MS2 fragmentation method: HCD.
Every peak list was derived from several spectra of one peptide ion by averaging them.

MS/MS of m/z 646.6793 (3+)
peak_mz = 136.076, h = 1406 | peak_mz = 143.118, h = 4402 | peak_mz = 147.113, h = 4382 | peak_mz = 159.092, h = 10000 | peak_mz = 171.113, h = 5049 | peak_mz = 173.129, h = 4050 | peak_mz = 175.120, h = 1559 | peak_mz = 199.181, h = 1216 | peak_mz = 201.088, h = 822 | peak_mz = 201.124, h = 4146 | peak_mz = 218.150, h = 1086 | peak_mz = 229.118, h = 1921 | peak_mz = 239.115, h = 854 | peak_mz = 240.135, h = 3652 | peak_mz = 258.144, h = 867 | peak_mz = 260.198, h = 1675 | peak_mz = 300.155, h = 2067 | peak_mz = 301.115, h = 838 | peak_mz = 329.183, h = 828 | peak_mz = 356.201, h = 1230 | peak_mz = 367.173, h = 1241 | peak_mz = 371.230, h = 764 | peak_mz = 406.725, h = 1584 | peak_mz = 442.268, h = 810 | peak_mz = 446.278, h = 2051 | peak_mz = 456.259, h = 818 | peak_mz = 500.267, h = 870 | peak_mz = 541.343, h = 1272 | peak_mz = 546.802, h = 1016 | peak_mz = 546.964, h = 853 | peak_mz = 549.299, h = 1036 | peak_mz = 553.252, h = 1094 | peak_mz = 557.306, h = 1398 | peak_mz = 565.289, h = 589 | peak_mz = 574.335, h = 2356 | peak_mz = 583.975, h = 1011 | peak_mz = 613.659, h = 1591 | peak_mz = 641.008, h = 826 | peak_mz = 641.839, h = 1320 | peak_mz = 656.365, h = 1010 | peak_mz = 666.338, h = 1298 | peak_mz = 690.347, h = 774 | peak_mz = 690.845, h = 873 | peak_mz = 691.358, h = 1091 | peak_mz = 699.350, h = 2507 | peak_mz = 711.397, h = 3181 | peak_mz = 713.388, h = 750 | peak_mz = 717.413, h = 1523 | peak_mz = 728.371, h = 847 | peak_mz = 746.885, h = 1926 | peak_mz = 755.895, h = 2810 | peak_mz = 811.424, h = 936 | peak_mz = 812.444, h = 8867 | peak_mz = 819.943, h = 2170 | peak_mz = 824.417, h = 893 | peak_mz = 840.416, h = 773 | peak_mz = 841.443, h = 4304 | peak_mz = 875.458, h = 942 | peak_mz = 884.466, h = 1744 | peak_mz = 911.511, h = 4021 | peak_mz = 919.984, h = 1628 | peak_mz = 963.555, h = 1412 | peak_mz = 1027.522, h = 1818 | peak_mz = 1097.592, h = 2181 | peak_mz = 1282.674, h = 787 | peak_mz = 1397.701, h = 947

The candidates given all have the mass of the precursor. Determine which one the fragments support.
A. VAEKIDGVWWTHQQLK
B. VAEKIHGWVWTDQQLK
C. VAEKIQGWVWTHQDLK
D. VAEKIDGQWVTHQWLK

D
Series b and y, matched ions: 17 for A, 11 for B, 11 for C and 27 for D.

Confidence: confident
Marked peaks:
143.118 a2
147.113 y1
159.092 imm(W)
171.113 b2
173.129 VT-CO internal
201.088 AE internal
201.124 VT internal
229.118 ID internal
239.115 TH internal
240.135 EK-H2O internal
258.144 EK internal
260.198 y2
300.155 b3
301.115 DGQ internal
329.183 AEK internal
356.201 y5 2+
367.173 THQ internal
371.230 EKI internal
406.725 y6 2+
442.268 AEKI internal
446.278 y3
456.259 y7 2+
546.964 y13 3+
549.299 y8 2+
553.252 THQW internal
557.306 y4-NH3
565.289 HQWL internal
574.335 y4
613.659 y15 3+
641.008 prec-NH3 3+
641.839 y10 2+
656.365 b6
690.347 y11-H2O 2+
690.845 y11-NH3 2+
691.358 y11-NH3 2+ isotope
699.350 y11 2+
711.397 y5
713.388 b7
746.885 b13 2+
755.895 y12 2+
811.424 y13-NH3 2+
812.444 y6
819.943 y13 2+
824.417 b8-NH3
841.443 b8
875.458 y14-H2O 2+
884.466 y14 2+
911.511 y7
919.984 y15 2+
1027.522 b9
1097.592 y8
1282.674 y10
1397.701 y11